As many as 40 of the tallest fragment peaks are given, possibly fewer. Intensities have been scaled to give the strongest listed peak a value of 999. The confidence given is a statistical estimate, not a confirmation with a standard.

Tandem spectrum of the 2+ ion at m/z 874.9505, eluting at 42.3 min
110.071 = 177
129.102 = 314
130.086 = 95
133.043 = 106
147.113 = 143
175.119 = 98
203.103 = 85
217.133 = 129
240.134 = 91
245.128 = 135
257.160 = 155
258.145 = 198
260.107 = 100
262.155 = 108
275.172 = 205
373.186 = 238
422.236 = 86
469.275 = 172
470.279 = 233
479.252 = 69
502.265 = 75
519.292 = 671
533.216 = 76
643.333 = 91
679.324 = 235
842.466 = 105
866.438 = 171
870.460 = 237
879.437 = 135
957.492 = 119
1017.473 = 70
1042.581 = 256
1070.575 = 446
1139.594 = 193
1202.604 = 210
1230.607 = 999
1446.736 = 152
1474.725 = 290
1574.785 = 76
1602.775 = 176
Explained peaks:
m/z 147.113: y1 +K
m/z 275.172: y2 +Q
m/z 422.236: y3 +F
m/z 519.292: y4 +P
m/z 679.324: y5 +C[Carbamidomethyl]
m/z 879.437: y7 +SI
m/z 260.107: b2 +VC[Carbamidomethyl]
m/z 643.333: b5 +NIR
m/z 870.460: b7 +QV
m/z 957.492: b8 +S
m/z 479.252: b8 2+
m/z 1070.575: b9 +I
m/z 1230.607: b10 +C[Carbamidomethyl]
m/z 1474.725: b12 +PF
m/z 1602.775: b13 +Q
m/z 129.102: y1-H2O
m/z 130.086: y1-NH3
m/z 257.160: y2-H2O
m/z 258.145: y2-NH3
m/z 502.265: y4-NH3
m/z 842.466: a7
m/z 1042.581: a9
m/z 1202.604: a10
m/z 1446.736: a12
m/z 1574.785: a13
m/z 866.438: parent-NH3 2+
m/z 217.133: PF-CO internal
m/z 245.128: PF internal
m/z 373.186: PFQ internal
m/z 533.216: C[Carbamidomethyl]PFQ internal
m/z 133.043: immonium C(cam)
Top hit: VC[Carbamidomethyl]NIRQVSIC[Carbamidomethyl]PFQK
Assignment confidence: 99%
Other candidates: none in contention
Modified residues: carbamidomethylation on C2 and carbamidomethylation on C10
Formula: C75H125N23O21S2
Matched intensity: 84%
Cleavages seen: 9 of 13
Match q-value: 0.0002
Measured neutral mass: 1747.886 Da

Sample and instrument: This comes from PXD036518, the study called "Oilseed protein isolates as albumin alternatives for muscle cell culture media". The sample: organism: Brassica napus; material: rapeseed protein isolate; extract: alkaline extraction, acid precipitation, soluble at pH 7.2, ultrafiltration 3 kDa. Proteins were proteolysed with trypsin. Fragmentation was carried out by HCD, with Orbitrap Exploris 480 as the instrument.